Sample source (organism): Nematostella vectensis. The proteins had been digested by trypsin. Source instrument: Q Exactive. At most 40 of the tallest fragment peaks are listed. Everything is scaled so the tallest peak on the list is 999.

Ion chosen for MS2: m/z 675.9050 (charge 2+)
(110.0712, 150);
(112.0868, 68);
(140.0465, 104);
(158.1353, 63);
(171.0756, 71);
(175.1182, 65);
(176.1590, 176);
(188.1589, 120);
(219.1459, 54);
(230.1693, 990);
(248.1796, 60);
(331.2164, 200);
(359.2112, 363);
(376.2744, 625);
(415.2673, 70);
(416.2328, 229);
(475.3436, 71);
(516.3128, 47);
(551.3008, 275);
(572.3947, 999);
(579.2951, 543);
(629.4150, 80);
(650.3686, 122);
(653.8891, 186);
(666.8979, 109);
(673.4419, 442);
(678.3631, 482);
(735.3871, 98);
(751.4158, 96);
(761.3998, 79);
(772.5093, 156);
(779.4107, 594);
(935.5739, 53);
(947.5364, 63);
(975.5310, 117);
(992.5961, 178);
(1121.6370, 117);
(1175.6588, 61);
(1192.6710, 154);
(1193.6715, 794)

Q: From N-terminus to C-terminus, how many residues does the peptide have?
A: Residue count: 8.

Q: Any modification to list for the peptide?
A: Affirmative: a TMT 6/10/11-plex tag on the N-terminus and a TMT 6/10/11-plex tag on K8.

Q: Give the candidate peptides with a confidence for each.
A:
1. [+229.1629]-EGYVTPVK[+229.1629]	near certain

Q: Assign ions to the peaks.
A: 230.17 [cleaved tag], 331.22 [a1], 359.21 [b1], 376.27 [y1], 416.23 [b2], 475.34 [y2], 551.30 [a3], 572.39 [y3], 579.30 [b3], 650.37 [a4], 666.90 [prec-H2O^2], 673.44 [y4], 678.36 [b4], 751.42 [a5], 761.40 [b5-H2O], 772.51 [y5], 779.41 [b5], 935.57 [y6], 947.54 [a7], 975.53 [b7], 992.60 [y7]

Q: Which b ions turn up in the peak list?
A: b1, b2, b3, b4, b5 and b7.

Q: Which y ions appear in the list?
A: y1, y2, y3, y4, y5, y6 and y7.

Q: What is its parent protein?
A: Cathepsin L (NEMVEDRAFT_v1g190019, A7SHX1), residues 123 to 130.

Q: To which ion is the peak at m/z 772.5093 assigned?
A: m/z 772.5093 = y5; the last 5 residues (VTPVK), charge 1+.